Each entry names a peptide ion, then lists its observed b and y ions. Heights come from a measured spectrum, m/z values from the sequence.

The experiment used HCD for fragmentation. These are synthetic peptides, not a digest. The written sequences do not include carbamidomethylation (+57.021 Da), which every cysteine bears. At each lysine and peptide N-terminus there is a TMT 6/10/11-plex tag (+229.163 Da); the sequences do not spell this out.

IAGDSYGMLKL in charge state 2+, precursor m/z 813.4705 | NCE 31
343.254 81 b1
414.291 38 b2
471.313 10 b3
489.360 19 y2
586.340 94 b4
602.444 17 y3
673.372 21 b5
747.923 100 b10++
790.506 26 y5
836.435 17 b6
893.457 11 b7
953.569 15 y6
1024.497 17 b8
1040.601 57 y7
1137.581 12 b9
1155.628 7 y8
1212.650 25 y9
1283.687 50 y10

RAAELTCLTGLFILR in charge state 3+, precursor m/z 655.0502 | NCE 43
175.119 74 y1
193.639 9 b1++
229.158 5 b2++
264.676 8 b3++
288.203 15 y2
329.198 100 b4++
385.740 21 b5++
386.271 4 b1
401.287 15 y3
436.264 24 b6++
457.308 2 b2
516.279 47 b7++
528.346 5 b3
548.355 27 y4
572.821 10 b8++
623.345 9 b9++
651.856 23 b10++
657.388 27 b4
661.440 9 y5
708.398 6 b11++
718.461 43 y6
770.472 8 b5
781.932 1 b12++
819.509 50 y7
871.520 7 b6
895.016 1 b14++
932.593 17 y8
1031.551 3 b7
1092.623 10 y9
1193.671 4 y10
1302.704 2 b10
1306.755 1 y11

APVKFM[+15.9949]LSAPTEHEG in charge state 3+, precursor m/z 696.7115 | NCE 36
205.082 4 y2
301.207 68 b1
342.141 91 y3
398.260 3 b2
427.797 27 b4++
471.183 9 y4
497.328 7 b3
501.331 32 b5++
572.231 3 y5
574.849 25 b6++
631.391 22 b7++
669.284 23 y6
674.907 56 b8++
710.425 100 b9++
740.321 4 y7
758.952 3 b10++
809.476 27 b11++
827.353 5 y8
873.997 59 b12++
940.437 3 y9
1419.843 4 b9

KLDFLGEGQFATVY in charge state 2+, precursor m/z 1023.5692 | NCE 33
182.081 3 y1
281.150 5 y2
587.428 7 b1
631.381 22 b7++
659.892 16 b8++
700.512 4 b2
723.922 100 b9++
797.456 73 b10++
815.539 19 b3
832.974 61 b11++
883.498 28 b12++
933.032 6 b13++
962.608 5 b4
1075.692 10 b5
1132.713 3 b6
1261.756 7 b7
1318.777 6 b8
1446.836 7 b9
1593.904 1 b10
1664.941 1 b11

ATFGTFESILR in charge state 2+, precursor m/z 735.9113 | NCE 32
175.119 100 y1
288.203 8 y2
301.207 52 b1
402.255 31 b2
488.319 51 y4
549.323 22 b3
606.345 10 b4
707.393 42 b5
764.430 9 y6
854.461 29 b6
865.478 11 y7
922.499 45 y8
983.504 62 b7
1069.568 49 y9
1070.536 91 b8
1170.615 84 y10
1183.620 44 b9
1296.704 54 b10

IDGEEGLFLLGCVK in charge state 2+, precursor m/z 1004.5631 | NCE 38
343.254 47 b1
376.276 100 y1
458.281 98 b2
475.344 28 y2
515.303 11 b3
533.320 1 y7++
635.375 17 y3
644.345 25 b4
692.396 54 y4
773.388 20 b5
805.480 28 y5
830.409 27 b6
918.564 16 y6
943.493 33 b7
1065.633 13 y7
1090.562 32 b8
1178.717 3 y8
1203.646 18 b9
1235.738 9 y9
1316.730 8 b10
1364.781 3 y10
1373.751 2 b11
1550.845 2 y12

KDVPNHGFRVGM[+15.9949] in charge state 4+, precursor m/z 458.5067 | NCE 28
166.053 3 y1
223.075 1 y2
351.731 20 b2++
383.898 18 b6+++
401.265 20 b3++
402.905 15 b7+++
410.200 15 y7++
451.927 1 b8+++
478.244 2 y4
503.961 3 b9+++
506.813 100 b5++
515.748 2 y9++
555.991 6 b11+++
565.282 4 y10++
625.313 7 y5
682.334 25 y6
819.393 1 y7

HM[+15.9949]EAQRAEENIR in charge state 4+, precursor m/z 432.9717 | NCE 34
175.119 27 y1
184.118 70 b1++
257.636 30 b2++
288.203 8 y2
322.157 22 b3++
333.506 3 b6+++
339.181 1 y8+++
357.185 2 b7+++
357.676 5 b4++
367.229 100 b1
400.199 3 b8+++
402.246 12 y3
421.705 2 b5++
443.214 4 b9+++
444.238 6 y7++
454.886 2 y11+++
499.756 7 b6++
508.268 23 y8++
514.265 3 b2
531.289 8 y4
535.274 3 b7++
543.786 56 y9++
599.795 12 b8++
608.307 36 y10++
643.307 1 b3
660.331 3 y5
664.317 2 b9++
681.825 3 y11++
721.338 2 b10++
731.368 4 y6

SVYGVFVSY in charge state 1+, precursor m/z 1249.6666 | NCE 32
269.113 2 y2
317.202 19 b1
416.271 34 b2
579.334 37 b3
636.355 81 b4
735.424 100 b5
882.492 97 b6
981.561 42 b7
1068.593 14 b8